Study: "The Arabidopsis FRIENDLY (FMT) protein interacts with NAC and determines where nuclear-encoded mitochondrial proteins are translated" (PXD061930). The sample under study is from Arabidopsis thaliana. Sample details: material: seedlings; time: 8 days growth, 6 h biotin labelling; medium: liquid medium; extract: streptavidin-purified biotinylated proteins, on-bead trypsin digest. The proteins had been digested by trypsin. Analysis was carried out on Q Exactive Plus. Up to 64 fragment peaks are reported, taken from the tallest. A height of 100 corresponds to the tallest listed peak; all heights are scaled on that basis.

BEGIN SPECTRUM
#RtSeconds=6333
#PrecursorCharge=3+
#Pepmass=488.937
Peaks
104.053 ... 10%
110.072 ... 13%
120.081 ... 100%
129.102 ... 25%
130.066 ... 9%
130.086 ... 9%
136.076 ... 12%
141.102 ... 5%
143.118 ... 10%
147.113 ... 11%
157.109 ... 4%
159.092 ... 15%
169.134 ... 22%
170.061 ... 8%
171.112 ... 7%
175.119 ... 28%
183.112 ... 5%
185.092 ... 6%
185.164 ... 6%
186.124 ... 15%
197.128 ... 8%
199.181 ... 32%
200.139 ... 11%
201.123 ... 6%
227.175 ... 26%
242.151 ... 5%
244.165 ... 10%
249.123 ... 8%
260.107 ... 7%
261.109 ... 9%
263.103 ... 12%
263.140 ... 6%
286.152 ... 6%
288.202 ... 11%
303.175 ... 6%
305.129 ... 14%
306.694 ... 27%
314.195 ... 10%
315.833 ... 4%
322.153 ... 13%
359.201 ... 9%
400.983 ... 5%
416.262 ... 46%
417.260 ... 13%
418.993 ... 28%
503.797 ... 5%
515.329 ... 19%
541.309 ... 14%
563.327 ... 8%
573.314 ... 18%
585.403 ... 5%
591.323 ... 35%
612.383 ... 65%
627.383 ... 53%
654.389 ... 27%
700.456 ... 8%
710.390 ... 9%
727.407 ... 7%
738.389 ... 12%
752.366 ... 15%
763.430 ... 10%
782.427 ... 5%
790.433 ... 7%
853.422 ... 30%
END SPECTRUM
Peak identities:
imm F: 120.081
y5+: 612.383
y3+: 416.262
b5+: 591.323
b7+: 853.422
y1+: 175.119
y5++: 306.694
int(PV-CO): 169.134
y4+: 515.329
b5-H2O+: 573.314
b3+: 417.260
b6+: 738.389
int(FD): 263.103
y6-NH3+: 710.390
int(PV): 197.128
a5+: 563.327
y6+: 727.407
y2-NH3+: 286.152
y2+: 303.175
int(IQ): 242.151
y1-H2O+: 157.109
Best match: RLFSSFDPVIQR
Estimated confidence: confident, 99%
Molecular formula: C67H105N19O18; Calculated mass: 1463.7885 Da; Neutral mass: 1463.789 Da